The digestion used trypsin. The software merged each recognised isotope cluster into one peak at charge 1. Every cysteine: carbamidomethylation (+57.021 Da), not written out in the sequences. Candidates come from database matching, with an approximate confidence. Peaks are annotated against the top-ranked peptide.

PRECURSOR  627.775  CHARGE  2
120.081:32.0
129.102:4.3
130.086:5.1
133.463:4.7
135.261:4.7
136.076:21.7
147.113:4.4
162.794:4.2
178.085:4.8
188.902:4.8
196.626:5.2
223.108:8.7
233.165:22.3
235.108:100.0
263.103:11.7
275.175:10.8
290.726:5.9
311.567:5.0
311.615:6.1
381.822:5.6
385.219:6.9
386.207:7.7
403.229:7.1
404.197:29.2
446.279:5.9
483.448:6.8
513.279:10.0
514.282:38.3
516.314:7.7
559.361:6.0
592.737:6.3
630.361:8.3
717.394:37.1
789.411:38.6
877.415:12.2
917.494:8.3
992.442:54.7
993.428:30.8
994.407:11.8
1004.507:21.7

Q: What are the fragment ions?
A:
* 147.11 = y1
* 275.18 = y2
* 403.23 = y3
* 516.31 = y4
* 630.36 = y5
* 717.39 = y6
* 877.42 = y7
* 992.44 = y8
* 263.10 = b2
* 129.10 = y1-H2O
* 130.09 = y1-NH3
* 385.22 = y3-H2O
* 386.21 = y3-NH3
* 235.11 = a2
* 120.08 = imm F

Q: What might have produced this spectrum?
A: DFDCSNLQQK
Estimated probability: 99%

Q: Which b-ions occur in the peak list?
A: b2.

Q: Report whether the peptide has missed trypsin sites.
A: It has none.